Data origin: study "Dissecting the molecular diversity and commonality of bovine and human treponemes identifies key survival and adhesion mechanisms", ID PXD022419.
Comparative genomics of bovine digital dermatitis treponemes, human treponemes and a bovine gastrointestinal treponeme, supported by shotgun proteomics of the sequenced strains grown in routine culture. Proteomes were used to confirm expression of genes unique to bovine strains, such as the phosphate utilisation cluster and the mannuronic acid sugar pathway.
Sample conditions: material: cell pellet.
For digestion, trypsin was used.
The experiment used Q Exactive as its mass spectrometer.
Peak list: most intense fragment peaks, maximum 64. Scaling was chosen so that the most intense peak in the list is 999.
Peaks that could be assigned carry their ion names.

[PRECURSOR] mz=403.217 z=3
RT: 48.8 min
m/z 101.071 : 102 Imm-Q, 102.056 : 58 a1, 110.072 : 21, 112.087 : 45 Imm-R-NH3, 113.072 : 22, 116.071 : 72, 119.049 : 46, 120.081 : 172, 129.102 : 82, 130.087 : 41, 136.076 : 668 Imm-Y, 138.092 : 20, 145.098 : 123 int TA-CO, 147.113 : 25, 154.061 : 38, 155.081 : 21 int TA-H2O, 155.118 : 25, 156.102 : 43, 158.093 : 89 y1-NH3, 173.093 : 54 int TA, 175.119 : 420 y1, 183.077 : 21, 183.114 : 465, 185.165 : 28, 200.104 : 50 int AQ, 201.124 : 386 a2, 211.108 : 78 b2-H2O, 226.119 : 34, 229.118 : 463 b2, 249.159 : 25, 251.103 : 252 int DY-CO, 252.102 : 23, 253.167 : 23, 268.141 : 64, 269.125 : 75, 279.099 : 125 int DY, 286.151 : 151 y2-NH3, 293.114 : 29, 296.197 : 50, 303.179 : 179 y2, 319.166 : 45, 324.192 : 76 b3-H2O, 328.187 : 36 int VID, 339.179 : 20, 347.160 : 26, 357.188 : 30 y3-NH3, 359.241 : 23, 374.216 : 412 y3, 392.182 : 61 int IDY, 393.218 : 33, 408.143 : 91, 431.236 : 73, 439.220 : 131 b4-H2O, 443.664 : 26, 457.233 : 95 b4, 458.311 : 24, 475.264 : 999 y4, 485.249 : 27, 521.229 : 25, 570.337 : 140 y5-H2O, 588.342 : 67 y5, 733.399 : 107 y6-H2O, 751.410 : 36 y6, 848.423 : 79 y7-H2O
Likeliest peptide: EVIDYLTAQR
Conf.: 99%
Alternatives: none close
PTMs: none
Formula: C53H86N14O18
Calculated mass: 1206.6245 Da
Protein: PpiC domain-containing protein (HMPREF9195_01846, A0AA87TEE2)
Measured neutral mass: 1206.629 Da
Stretches of unproven order: E1-V2, I3-D4